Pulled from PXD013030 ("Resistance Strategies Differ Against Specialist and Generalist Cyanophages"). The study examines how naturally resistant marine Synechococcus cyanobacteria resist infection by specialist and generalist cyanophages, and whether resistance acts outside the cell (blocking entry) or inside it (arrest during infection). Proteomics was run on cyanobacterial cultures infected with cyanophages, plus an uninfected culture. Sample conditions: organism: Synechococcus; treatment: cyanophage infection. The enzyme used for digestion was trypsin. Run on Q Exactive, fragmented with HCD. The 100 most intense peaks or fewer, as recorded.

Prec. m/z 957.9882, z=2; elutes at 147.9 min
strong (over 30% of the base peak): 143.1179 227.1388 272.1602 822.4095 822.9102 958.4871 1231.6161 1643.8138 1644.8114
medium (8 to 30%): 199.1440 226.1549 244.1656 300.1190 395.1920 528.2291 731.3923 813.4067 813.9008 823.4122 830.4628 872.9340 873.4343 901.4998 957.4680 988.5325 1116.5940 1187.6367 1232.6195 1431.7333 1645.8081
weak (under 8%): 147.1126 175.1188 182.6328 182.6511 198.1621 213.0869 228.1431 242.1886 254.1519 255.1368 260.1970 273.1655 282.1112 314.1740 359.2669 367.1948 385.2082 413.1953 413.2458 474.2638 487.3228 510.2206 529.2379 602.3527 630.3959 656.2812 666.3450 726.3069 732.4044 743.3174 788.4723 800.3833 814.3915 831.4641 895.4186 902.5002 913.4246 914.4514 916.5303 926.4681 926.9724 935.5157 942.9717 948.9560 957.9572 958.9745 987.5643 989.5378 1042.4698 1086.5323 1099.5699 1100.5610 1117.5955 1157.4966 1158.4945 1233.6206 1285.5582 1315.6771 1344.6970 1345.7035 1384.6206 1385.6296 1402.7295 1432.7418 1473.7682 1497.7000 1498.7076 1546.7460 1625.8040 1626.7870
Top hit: (cam)-LTPDSIDQSAVEDQVIK
Confidence in the match: likely
What each peak is:
mz,ion
143.12,a1
147.11,y1
213.09,PD internal
242.19,y2-H2O
244.17,a2
254.15,b2-H2O
260.20,y2
272.16,b2
273.17,b2 isotope
282.11,PDS-H2O internal
300.12,PDS internal
359.27,y3
487.32,y4
528.23,PDSID internal
602.35,y5
666.35,b6-H2O
731.39,y6
813.41,y15-H2O++
813.90,y15-NH3++
822.41,y15++
822.91,y15++ isotope
823.41,y15++ 2nd isotope
830.46,y7
831.46,y7 isotope
872.93,y16++
873.43,y16++ isotope
901.50,y8
902.50,y8 isotope
988.53,y9
989.54,y9 isotope
1099.57,y10-NH3
1116.59,y10
1117.60,y10 isotope
1231.62,y11
1232.62,y11 isotope
1233.62,y11 2nd isotope
1344.70,y12
1345.70,y12 isotope
1431.73,y13
1432.74,y13 isotope
1546.75,y14
1625.80,y15-H2O
1626.79,y15-NH3
1643.81,y15
1644.81,y15 isotope
1645.81,y15 2nd isotope